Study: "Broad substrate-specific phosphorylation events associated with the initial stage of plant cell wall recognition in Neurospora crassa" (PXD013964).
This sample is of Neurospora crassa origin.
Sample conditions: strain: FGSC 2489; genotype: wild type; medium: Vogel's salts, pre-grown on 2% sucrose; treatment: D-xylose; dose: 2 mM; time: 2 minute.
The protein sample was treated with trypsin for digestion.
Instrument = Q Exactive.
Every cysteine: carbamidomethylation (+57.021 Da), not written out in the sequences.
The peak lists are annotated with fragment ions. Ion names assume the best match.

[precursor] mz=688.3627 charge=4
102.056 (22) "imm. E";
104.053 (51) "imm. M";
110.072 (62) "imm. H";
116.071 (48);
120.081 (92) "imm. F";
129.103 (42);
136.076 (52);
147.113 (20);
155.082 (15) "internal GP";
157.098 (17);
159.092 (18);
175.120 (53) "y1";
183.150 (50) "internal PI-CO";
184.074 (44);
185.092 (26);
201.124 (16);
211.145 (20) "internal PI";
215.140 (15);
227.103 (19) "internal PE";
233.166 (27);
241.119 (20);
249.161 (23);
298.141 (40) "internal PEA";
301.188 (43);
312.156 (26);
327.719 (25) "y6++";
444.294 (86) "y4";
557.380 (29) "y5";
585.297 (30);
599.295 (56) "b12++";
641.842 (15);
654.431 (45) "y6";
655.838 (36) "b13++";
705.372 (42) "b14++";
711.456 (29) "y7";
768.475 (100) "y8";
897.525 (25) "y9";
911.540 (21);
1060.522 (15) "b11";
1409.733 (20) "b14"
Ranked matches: {"FSGGSHGFLIGHIVPEAM(+15.99)EGGPIGLVR": "90%"}
Chemical formula: C124H192N34O35S
Monoisotopic mass: 2749.4010 Da
Precursor error: +7.5 ppm
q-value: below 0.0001
Measured neutral mass: 2749.422 Da
Residues the ladder does not order: F1-G11, P15-M18, G24-V26